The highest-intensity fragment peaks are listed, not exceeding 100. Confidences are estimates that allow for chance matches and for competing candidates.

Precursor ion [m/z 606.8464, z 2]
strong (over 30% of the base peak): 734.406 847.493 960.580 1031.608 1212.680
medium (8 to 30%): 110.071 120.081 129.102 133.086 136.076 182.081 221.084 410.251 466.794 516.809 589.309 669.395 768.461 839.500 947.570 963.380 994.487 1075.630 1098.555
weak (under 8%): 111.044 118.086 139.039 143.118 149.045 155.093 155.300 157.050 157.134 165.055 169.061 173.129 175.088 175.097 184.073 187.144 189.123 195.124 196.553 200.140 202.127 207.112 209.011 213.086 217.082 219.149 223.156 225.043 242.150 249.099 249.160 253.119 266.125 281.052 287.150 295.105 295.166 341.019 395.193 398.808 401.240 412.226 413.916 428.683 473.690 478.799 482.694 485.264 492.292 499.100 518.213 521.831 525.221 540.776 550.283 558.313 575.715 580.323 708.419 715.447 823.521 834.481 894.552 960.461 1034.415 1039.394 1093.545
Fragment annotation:
y(1)+ 182.081
y(2)+ 253.119
y(7)+ 834.481
y(8)+ 947.570
y(9)+ 1075.630
b(2)+ 266.125
b(6)+ 734.406
b(7)+ 847.493
b(8)+ 960.580
b(9)+ 1031.608
b(2)-NH3+ 249.099
b(5)-NH3++ 295.166
p+ 1212.680
Imm-H 110.071
Imm-Y 136.076
Rank 1: HQLRAQILAY (high, 99%)
Elemental formula: C55H89N17O14
Mass error: +0.6 ppm
Explained intensity: 49%
Cleavages seen: 7 of 9
Protein match: SWI/SNF-related matrix-associated actin-dependent regulator of chromatin subfamily A member 2 (SMARCA2, P51531)
Residues: 180-189
Organism: Homo sapiens
Precursor neutral mass: 1211.678 Da
Order taken from the database: R4-Q6

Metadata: Taxon: Homo sapiens. Frozen tumour tissue was homogenised and lysed in CHAPS. MHC I complexes were immunoprecipitated with W6/32, eluted with acid and peptides desalted on C18 stage tips. Runs used a nanoLC Aurora 25 cm C18 column with a 106 min gradient on an Orbitrap Ascend in DDA mode. Experimental condition: material: primary tumor tissue (colon); clinical group: colorectal adenocarcinoma; extract: HLA class I peptides (W6/32 immunoprecipitation). The analysis was done without digesting the sample with a protease. Data were collected on Orbitrap Ascend.